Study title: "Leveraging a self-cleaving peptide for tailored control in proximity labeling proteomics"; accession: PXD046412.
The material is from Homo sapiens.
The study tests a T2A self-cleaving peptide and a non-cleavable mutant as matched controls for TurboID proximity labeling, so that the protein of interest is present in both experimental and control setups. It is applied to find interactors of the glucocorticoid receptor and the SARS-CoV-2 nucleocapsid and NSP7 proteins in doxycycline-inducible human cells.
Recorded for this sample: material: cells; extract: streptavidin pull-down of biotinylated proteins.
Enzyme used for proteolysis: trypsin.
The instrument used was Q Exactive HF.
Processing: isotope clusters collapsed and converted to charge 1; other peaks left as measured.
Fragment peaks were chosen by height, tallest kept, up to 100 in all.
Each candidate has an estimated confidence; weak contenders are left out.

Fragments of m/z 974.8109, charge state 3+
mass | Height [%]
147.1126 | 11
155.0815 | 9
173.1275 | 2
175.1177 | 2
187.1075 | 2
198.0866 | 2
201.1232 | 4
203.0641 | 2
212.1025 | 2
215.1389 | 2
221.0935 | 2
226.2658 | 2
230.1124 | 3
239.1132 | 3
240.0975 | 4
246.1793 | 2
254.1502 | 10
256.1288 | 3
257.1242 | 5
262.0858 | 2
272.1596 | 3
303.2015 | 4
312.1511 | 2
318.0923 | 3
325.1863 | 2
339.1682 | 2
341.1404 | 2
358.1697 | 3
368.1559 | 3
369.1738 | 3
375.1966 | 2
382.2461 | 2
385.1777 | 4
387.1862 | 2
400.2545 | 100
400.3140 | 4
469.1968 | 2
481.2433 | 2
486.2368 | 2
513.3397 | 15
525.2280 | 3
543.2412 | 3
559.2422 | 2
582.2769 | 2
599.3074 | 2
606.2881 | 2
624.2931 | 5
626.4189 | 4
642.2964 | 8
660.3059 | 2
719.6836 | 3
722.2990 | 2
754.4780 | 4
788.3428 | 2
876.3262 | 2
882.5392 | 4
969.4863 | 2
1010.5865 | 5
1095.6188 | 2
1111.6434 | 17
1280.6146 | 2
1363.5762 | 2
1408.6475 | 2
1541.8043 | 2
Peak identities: 147.1126 (y_1), 155.0815 (int(PG)), 173.1275 (int(TV-28)), 187.1075 (int(SV)), 201.1232 (int(TV)), 203.0641 (int(SD)), 212.1025 (int(TQ-18)), 215.1389 (int(IT)), 221.0935 (int(YG)), 230.1124 (int(TQ)), 246.1793 (y_2), 254.1502 (int(PGV)), 256.1288 (b_3-18), 257.1242 (int(QQ)), 303.2015 (y_3), 318.0923 (int(SDD)), 358.1697 (int(TQQ)), 382.2461 (y_4-18), 387.1862 (int(VGET)), 400.2545 (y_4), 513.3397 (y_5), 543.2412 (b_6-18), 626.4189 (y_6), 754.4780 (y_7), 882.5392 (y_8), 1010.5865 (y_9), 1111.6434 (y_10), 1363.5762 (b_14-18), 1541.8043 (y_14)
Suggested sequence: SSVGETVYGGSDELSDDITQQQLLPGVK, probability 0.90
PTMs: none; Chemical formula: C124H200N32O49; Theoretical neutral mass: 2921.4142 Da; Mass error: -1.1 ppm; Bonds covered: 11 of 27; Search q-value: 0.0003; Order not fixed by the main ion series: S1-L14, S15-I18